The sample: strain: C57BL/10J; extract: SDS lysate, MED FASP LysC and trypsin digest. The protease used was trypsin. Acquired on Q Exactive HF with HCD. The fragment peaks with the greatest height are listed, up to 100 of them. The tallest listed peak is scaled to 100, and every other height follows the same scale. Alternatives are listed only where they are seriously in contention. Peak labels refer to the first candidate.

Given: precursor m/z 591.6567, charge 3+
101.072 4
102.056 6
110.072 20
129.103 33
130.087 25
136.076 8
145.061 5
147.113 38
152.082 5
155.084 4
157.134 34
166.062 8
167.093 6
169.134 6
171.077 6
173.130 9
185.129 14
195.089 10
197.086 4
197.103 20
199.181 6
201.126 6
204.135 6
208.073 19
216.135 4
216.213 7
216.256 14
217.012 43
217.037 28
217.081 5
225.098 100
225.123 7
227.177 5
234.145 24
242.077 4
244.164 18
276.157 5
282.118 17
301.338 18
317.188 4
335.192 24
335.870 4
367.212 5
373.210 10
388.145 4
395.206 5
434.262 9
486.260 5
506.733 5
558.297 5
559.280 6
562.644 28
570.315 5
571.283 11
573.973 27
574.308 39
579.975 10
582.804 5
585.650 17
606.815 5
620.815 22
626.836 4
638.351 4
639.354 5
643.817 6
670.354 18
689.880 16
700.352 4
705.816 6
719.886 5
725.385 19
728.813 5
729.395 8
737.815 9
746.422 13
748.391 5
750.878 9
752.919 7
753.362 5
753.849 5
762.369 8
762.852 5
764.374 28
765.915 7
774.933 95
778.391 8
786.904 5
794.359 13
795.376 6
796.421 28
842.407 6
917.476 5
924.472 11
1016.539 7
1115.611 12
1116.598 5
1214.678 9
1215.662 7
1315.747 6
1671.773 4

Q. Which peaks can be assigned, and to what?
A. 102.056: imm E; 110.072: imm H; 129.103: y(1)-H2O; 130.087: y(1)-NH3; 147.113: y(1); 197.103: a(2); 216.135: y(2)-H2O; 225.098: b(2); 234.145: y(2); 282.118: b(3); 335.192: y(3); 367.212: a(4); 373.210: internal-GLTT; 395.206: b(4); 434.262: y(4); 562.644: y(16)^3; 571.283: b(11)^2; 585.650: precursor-H2O^3; 620.815: b(12)^2; 639.354: y(12)^2; 670.354: b(13)^2; 689.880: y(13)^2; 719.886: b(14)^2; 746.422: y(14)^2; 774.933: y(15)^2

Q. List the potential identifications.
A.
1) SHGLTTTRTGEVVVTSK - 99%